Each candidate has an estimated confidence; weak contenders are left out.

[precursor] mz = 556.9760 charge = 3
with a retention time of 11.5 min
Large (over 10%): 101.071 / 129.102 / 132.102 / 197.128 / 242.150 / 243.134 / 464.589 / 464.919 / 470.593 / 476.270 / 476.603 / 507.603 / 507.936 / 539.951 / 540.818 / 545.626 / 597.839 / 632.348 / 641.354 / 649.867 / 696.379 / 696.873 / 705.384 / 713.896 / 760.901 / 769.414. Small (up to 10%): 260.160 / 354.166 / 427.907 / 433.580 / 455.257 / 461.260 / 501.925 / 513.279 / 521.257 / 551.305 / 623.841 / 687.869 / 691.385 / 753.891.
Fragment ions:
132.102,y1 +L
260.160,y2 +Q
540.818,b9 2+
597.839,b11 2+ +GG
641.354,b12 2+ +S
705.384,b13 2+ +Q
769.414,b14 2+ +Q
242.150,y2-H2O
243.134,y2-NH3
632.348,b12-H2O 2+
696.379,b13-H2O 2+
696.873,b13-NH3 2+
760.901,b14-NH3 2+
551.305,parent-NH3 3+
101.071,immonium Q
Suggested sequence: KTTKSQRHLGGSQQL, 0.90
Mods: none; Chemical formula: C69H121N25O23; Bond coverage: 5 of 14; Protein: Semenogelin-1 (SEMG1, P04279); Location: 92-106; Organism: Homo sapiens; Observed mass: 1667.906 Da; Specificity: one end was not made by the enzyme; Order taken from the database: K1-L9

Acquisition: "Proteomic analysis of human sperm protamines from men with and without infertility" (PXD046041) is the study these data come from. Taxon: Homo sapiens. Conditions of this sample: material: sperm; extract: acid-extracted protamines, gel bands of protamine 1 and 2. Peptides were generated by digestion with chymotrypsin. The mass spectrometer used for acquisition was Orbitrap Fusion Lumos.